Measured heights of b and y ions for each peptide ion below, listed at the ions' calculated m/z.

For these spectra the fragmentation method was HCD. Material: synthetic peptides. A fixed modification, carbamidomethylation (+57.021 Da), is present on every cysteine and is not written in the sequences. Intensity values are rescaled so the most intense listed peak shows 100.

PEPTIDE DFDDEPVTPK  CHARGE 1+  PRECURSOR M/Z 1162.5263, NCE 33
147.11|14 y1
244.17|81 y2
263.10|23 b2
345.21|76 y3
378.13|23 b3
444.28|2 y4
493.16|36 b4
541.33|100 y5
622.20|43 b5
670.38|20 y6
719.25|16 b6
785.40|9 y7
818.32|11 b7
900.43|3 y8
919.37|15 b8
1047.50|6 y9

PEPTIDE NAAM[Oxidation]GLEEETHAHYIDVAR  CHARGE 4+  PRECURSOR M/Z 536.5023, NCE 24
175.12|2 y1
186.09|39 b2
246.16|2 y2
257.12|11 b3
345.22|6 y3
361.19|4 y9(3+)
368.70|4 y6(2+)
394.87|2 y10(3+)
404.16|6 b4
437.23|4 y7(2+)
460.25|16 y4
461.18|5 b5
472.75|2 y8(2+)
480.90|6 y12(3+)
523.91|7 y13(3+)
541.28|8 y9(2+)
561.61|2 y14(3+)
573.34|7 y5
574.27|3 b6
580.62|36 y15(3+)
591.80|11 y10(2+)
629.63|60 y16(3+)
633.28|6 b17(3+)
653.31|100 y17(3+)
656.33|12 y11(2+)
656.96|17 b18(3+)
676.99|14 y18(3+)
704.30|3 b13(2+)
720.85|26 y12(2+)
736.40|5 y6
785.37|42 y13(2+)
841.91|6 y14(2+)
870.42|39 y15(2+)
873.46|2 y7
949.42|6 b17(2+)

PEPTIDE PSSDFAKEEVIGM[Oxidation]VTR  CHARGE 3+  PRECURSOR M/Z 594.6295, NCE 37
175.12|39 y1
185.09|49 b2
272.12|12 b3
276.17|15 y2
346.69|4 y6(2+)
375.24|16 y3
387.15|43 b4
431.70|15 b8(2+)
496.22|12 b9(2+)
522.27|10 y4
534.22|20 b5
579.29|100 y5
589.32|15 y10(2+)
605.26|26 b6
624.83|5 y11(2+)
692.38|61 y6
698.37|9 y12(2+)
733.35|10 b7
791.44|25 y7
799.40|6 y14(2+)
842.91|11 y15(2+)
862.39|7 b8
920.49|30 y8
991.44|19 b9
1049.53|30 y9
1090.51|10 b10
1177.62|9 y10